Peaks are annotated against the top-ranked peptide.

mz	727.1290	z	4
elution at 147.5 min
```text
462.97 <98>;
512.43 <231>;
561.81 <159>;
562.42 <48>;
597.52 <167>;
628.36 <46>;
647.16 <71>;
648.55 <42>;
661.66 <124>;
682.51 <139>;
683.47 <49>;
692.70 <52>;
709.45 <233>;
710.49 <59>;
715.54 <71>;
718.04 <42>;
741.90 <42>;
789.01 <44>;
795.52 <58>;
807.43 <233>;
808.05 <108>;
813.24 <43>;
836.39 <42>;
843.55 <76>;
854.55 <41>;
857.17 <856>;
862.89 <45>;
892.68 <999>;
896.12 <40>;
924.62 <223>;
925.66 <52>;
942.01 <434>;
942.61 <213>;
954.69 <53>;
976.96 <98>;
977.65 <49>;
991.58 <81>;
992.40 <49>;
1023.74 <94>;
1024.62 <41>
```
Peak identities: 807.43 -> y14^2 | 857.17 -> y15^2 | 892.68 -> y16^2 | 942.01 -> y17^2 | 991.58 -> y18^2 | 661.66 -> y18^3 | 682.51 -> b6 | 795.52 -> b7 | 924.62 -> b8 | 462.97 -> b8^2 | 1023.74 -> b9 | 512.43 -> b9^2 | 597.52 -> a5 or b11^2 | 683.47 -> b6+i | 925.66 -> b8+i | 1024.62 -> b9+i
Proposed sequence: (+26)-IQEVEGLEVVAVNDLTDDDMLAHLLK
Estimated probability: 30%
Runners-up: -
Precursor neutral mass: 2904.487 Da

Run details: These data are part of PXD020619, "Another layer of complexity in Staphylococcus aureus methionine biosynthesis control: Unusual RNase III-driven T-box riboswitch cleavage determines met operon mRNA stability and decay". The sample comes from Staphylococcus aureus subsp. aureus str. Newman. Proteins were subjected to digestion with trypsin. Dissociation method: CID. Expect fragment mass errors of up to 0.5 m/z.